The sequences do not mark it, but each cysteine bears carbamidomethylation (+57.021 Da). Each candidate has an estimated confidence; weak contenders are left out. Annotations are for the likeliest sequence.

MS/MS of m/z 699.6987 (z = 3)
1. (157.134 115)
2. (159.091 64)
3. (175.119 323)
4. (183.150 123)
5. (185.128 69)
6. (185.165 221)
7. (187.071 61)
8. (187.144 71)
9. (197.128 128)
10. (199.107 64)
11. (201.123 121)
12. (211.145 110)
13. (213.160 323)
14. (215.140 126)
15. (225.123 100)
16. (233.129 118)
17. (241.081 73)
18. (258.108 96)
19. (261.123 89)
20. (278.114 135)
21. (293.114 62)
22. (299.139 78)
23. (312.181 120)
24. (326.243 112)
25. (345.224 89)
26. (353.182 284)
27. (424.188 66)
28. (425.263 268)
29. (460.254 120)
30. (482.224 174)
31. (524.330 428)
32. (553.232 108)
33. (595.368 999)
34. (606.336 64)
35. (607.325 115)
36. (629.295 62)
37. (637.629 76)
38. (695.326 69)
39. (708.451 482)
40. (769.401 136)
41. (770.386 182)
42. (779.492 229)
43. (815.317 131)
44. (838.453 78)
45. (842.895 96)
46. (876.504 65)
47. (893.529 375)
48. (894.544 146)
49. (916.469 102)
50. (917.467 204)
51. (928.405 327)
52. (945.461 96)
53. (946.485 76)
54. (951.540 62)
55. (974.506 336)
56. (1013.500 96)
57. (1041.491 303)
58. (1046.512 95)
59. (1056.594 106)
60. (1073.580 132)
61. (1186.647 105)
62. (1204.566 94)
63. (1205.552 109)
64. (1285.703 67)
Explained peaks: y1 (175.119), y2 (312.181), y3 (425.263), y4 (524.330), y5 (595.368), y6 (708.451), y7 (779.492), y8 (893.529), y9 (1056.594), b2 (211.145), b7 (928.405), b8 (1041.491), b9 (1204.566), y8-NH3 (876.504), a2 (183.150), a8 (1013.500), int(AL-CO) (157.134), int(AL) (185.128), int(VI-CO) (185.165), int(VI) (213.160), int(PY-CO) (233.129), int(PY) (261.123), int(YN) (278.114), int(YE) (293.114), int(PYY) (424.188), int(PYYE) (553.232)
Possible identities: {"LPYYEFDLYNALAVIHR": "99%"}
Chemical formula: C101H145N23O26; Backbone bonds with an ion: 11 of 16; Protein: Glutamine-dependent NAD(+) synthetase (nadE, O67091); Protein's organism: Aquifex aeolicus; Precursor neutral mass: 2096.074 Da

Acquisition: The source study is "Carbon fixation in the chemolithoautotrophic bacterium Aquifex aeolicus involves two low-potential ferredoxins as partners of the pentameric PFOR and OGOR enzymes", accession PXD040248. Organism: Aquifex aeolicus. Enzyme used for proteolysis: trypsin. The measurements used Q Exactive as the mass spectrometer and HCD for fragmentation.